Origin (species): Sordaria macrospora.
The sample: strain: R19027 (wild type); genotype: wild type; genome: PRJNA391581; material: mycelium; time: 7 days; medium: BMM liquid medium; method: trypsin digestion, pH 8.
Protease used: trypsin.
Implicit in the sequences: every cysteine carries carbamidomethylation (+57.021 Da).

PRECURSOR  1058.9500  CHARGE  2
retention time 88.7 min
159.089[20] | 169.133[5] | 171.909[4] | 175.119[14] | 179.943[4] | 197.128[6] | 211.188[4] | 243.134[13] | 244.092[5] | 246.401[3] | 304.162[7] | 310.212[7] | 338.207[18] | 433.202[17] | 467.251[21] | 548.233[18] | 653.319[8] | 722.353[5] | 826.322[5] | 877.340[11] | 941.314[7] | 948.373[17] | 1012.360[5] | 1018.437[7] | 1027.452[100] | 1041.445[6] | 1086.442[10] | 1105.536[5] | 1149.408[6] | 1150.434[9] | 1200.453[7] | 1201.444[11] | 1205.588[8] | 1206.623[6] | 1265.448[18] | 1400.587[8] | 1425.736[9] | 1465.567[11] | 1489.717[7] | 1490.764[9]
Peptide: (pyro)-QLIEWSIDHAM(ox)MDDEER (tentative); alternatively (pyro)-QLIEWSIDHAMM(ox)DDEER (tentative)
From protein: Adenosine deaminase domain-containing protein (SMACR_07113, A0A8S8ZWW9)
Species: Sordaria macrospora
Precursor neutral mass: 2115.885 Da
Interpreted peaks (top candidate): imm. W 159.089, y1 175.119, a2 197.128, y2 304.162, a3 310.212, b3 338.207, y3 433.202, b4 467.251, y4 548.233, b5 653.319, b6-H2O 722.353, y7-CH4SO 877.340, y8-CH4SO 948.373, y8 1012.360, b9 1105.536, y9 1149.408, y10-CH4SO 1200.453